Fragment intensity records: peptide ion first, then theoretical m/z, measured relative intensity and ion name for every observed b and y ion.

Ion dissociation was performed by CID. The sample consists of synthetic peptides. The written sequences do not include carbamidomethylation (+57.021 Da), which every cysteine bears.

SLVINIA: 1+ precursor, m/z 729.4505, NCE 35
MZ:300.192, height:3.0, id:b3
MZ:317.182, height:1.0, id:y3
MZ:413.276, height:7.0, id:b4
MZ:430.266, height:6.0, id:y4
MZ:527.319, height:19.0, id:b5
MZ:529.334, height:2.0, id:y5
MZ:640.403, height:100.0, id:b6

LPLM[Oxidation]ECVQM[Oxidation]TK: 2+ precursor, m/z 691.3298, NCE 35
MZ:248.160, height:2.6, id:y2
MZ:324.228, height:5.3, id:b3
MZ:395.196, height:7.9, id:y3
MZ:471.264, height:7.9, id:b4
MZ:523.254, height:13.2, id:y4
MZ:586.261, height:31.6, id:y9(2+)
MZ:600.306, height:7.9, id:b5
MZ:622.323, height:7.9, id:y5
MZ:634.788, height:100.0, id:y10(2+)
MZ:782.354, height:15.8, id:y6
MZ:859.405, height:10.5, id:b7
MZ:911.396, height:21.1, id:y7
MZ:987.464, height:7.9, id:b8
MZ:1058.432, height:15.8, id:y8
MZ:1134.499, height:2.6, id:b9
MZ:1171.516, height:10.5, id:y9

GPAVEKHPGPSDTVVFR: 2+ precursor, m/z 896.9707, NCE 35
MZ:325.187, height:2.0, id:b4
MZ:408.722, height:2.0, id:b8(2+)
MZ:454.230, height:7.0, id:b5
MZ:529.275, height:2.0, id:b11(2+)
MZ:537.783, height:1.0, id:y10(2+)
MZ:582.325, height:8.0, id:b6
MZ:606.312, height:2.0, id:y11(2+)
MZ:621.372, height:18.0, id:y5
MZ:670.359, height:5.0, id:y12(2+)
MZ:719.383, height:8.0, id:b7
MZ:734.881, height:3.0, id:y13(2+)
MZ:736.399, height:2.0, id:y6
MZ:784.415, height:3.0, id:y14(2+)
MZ:816.436, height:2.0, id:b8
MZ:819.934, height:2.0, id:y15(2+)
MZ:823.431, height:2.0, id:y7
MZ:868.460, height:1.0, id:y16(2+)
MZ:873.458, height:3.0, id:b9
MZ:920.484, height:5.0, id:y8
MZ:977.505, height:14.0, id:y9
MZ:1057.542, height:2.0, id:b11
MZ:1074.558, height:100.0, id:y10
MZ:1172.569, height:11.0, id:b12
MZ:1211.617, height:38.0, id:y11
MZ:1339.712, height:5.0, id:y12
MZ:1468.754, height:2.0, id:y13
MZ:1471.754, height:1.0, id:b15

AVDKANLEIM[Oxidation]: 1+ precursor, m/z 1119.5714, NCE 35
MZ:414.235, height:2.0, id:b4
MZ:485.272, height:7.0, id:b5
MZ:521.264, height:2.0, id:y4
MZ:599.315, height:8.0, id:b6
MZ:635.307, height:1.0, id:y5
MZ:706.344, height:3.0, id:y6
MZ:712.399, height:32.0, id:b7
MZ:834.439, height:10.0, id:y7
MZ:841.441, height:41.0, id:b8
MZ:949.466, height:8.0, id:y8
MZ:954.525, height:100.0, id:b9

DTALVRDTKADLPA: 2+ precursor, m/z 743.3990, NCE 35
MZ:288.119, height:7.0, id:b3
MZ:300.192, height:9.0, id:y3
MZ:401.203, height:13.0, id:b4
MZ:415.219, height:1.0, id:y4
MZ:415.716, height:1.0, id:y8(2+)
MZ:486.256, height:3.0, id:y5
MZ:493.767, height:6.0, id:y9(2+)
MZ:500.271, height:8.0, id:b5
MZ:536.293, height:9.0, id:b10(2+)
MZ:543.301, height:2.0, id:y10(2+)
MZ:593.807, height:26.0, id:b11(2+)
MZ:599.843, height:3.0, id:y11(2+)
MZ:614.351, height:7.0, id:y6
MZ:635.362, height:7.0, id:y12(2+)
MZ:650.349, height:61.0, id:b12(2+)
MZ:656.373, height:19.0, id:b6
MZ:685.886, height:48.0, id:y13(2+)
MZ:698.875, height:30.0, id:b13(2+)
MZ:715.398, height:22.0, id:y7
MZ:771.400, height:30.0, id:b7
MZ:830.425, height:4.0, id:y8
MZ:872.447, height:30.0, id:b8
MZ:986.527, height:6.0, id:y9
MZ:1000.542, height:17.0, id:b9
MZ:1071.579, height:12.0, id:b10
MZ:1085.595, height:3.0, id:y10
MZ:1186.606, height:37.0, id:b11
MZ:1299.690, height:100.0, id:b12

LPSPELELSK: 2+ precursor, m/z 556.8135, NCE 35
MZ:211.144, height:7.0, id:b2
MZ:234.145, height:2.0, id:y2
MZ:298.176, height:8.0, id:b3
MZ:347.229, height:5.0, id:y3
MZ:408.229, height:17.0, id:y7(2+)
MZ:451.745, height:29.0, id:y8(2+)
MZ:476.271, height:3.0, id:y4
MZ:500.271, height:100.0, id:y9(2+)
MZ:524.271, height:2.0, id:b5
MZ:589.356, height:8.0, id:y5
MZ:718.398, height:6.0, id:y6
MZ:766.398, height:4.0, id:b7
MZ:815.451, height:54.0, id:y7
MZ:879.482, height:3.0, id:b8
MZ:902.483, height:46.0, id:y8
MZ:966.514, height:1.0, id:b9
MZ:999.536, height:9.0, id:y9

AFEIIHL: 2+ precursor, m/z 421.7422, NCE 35
MZ:132.102, height:1.0, id:y1
MZ:219.113, height:43.0, id:b2
MZ:269.161, height:7.0, id:y2
MZ:348.155, height:12.0, id:b3
MZ:356.195, height:5.0, id:b6(2+)
MZ:382.245, height:14.0, id:y3
MZ:386.224, height:7.0, id:y6(2+)
MZ:461.239, height:9.0, id:b4
MZ:495.329, height:26.0, id:y4
MZ:574.324, height:3.0, id:b5
MZ:624.372, height:100.0, id:y5
MZ:711.382, height:5.0, id:b6
MZ:771.440, height:1.0, id:y6

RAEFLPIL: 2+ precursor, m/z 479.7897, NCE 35
MZ:245.186, height:2.0, id:y2
MZ:342.239, height:83.0, id:y3
MZ:357.188, height:2.0, id:b3
MZ:357.700, height:94.0, id:b6(2+)
MZ:414.242, height:93.0, id:b7(2+)
MZ:455.323, height:4.0, id:y4
MZ:504.257, height:3.0, id:b4
MZ:617.341, height:100.0, id:b5
MZ:714.393, height:3.0, id:b6
MZ:827.477, height:64.0, id:b7

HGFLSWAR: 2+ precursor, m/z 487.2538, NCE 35
MZ:175.119, height:4.0, id:y1
MZ:195.088, height:34.0, id:b2
MZ:246.156, height:2.0, id:y2
MZ:342.156, height:21.0, id:b3
MZ:432.235, height:6.0, id:y3
MZ:455.240, height:15.0, id:b4
MZ:519.267, height:30.0, id:y4
MZ:542.272, height:3.0, id:b5
MZ:632.352, height:54.0, id:y5
MZ:728.352, height:4.0, id:b6
MZ:779.420, height:76.0, id:y6
MZ:799.389, height:6.0, id:b7
MZ:836.441, height:100.0, id:y7